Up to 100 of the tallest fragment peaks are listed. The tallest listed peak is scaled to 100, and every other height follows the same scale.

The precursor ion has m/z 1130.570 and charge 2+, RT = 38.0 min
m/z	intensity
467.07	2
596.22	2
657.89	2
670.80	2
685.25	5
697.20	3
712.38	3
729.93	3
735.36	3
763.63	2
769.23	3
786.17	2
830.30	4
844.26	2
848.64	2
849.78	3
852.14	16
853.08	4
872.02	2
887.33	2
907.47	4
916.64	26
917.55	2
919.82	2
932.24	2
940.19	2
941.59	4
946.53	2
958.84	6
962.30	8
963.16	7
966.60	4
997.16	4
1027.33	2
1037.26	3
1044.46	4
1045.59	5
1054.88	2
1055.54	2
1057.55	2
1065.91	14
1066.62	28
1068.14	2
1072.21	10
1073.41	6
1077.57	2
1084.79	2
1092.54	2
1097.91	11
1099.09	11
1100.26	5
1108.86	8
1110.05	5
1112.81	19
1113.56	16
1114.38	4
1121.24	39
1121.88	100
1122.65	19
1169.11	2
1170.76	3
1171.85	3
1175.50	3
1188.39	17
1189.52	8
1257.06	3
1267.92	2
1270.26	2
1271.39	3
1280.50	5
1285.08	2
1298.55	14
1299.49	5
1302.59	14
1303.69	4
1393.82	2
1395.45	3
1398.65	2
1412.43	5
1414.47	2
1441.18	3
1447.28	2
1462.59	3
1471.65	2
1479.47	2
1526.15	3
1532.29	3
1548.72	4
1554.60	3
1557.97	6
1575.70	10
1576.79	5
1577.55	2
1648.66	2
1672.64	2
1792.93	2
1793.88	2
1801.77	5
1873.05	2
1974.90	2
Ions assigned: [(685.25, "y6"), (962.30, "y8 +NY"), (1188.39, "y10 +PE"), (1302.59, "y11 +N"), (729.93, "y12^2 +R"), (852.14, "y14^2 +ML"), (916.64, "y15^2 +E"), (1065.91, "y18^2 +GLE"), (1072.21, "b9"), (1298.55, "b11 +PE"), (1412.43, "b12 +N"), (1575.70, "b13 +Y"), (941.59, "b8-NH3"), (1055.54, "b9-NH3"), (1280.50, "b11-H2O"), (1395.45, "b12-NH3"), (1044.46, "a9"), (1121.88, "prec-H2O^2"), (1189.52, "y10 13C"), (1299.49, "b11 13C"), (1303.69, "y11 13C"), (1576.79, "b13 13C")]
Peptide call: EGLEEMLRNPENYPQATIR
Posterior probability: 90%
Lower-ranked matches: none in contention
PTMs: none
Elemental formula: C96H154N28O33S
Monoisotopic mass: 2259.0954 Da
Matched intensity: 45%
Cleavages seen: 9 of 18
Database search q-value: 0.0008
From protein: Formate acetyltransferase (C8U37_10680, A0A2T5IM95)
Organism: Trichococcus patagoniensis

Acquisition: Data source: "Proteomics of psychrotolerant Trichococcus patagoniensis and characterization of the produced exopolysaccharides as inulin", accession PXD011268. Biological source: Trichococcus patagoniensis. Recorded for this sample: strain: DSM 18806T; material: cells; treatment: growth at 30 °C; extract: French press lysate, in-gel tryptic digest; fraction: gel slice a. Protease: trypsin. The fragmentation method was CID, and the measurements were made on LTQ Orbitrap. Fragment m/z values are accurate only to about 0.5.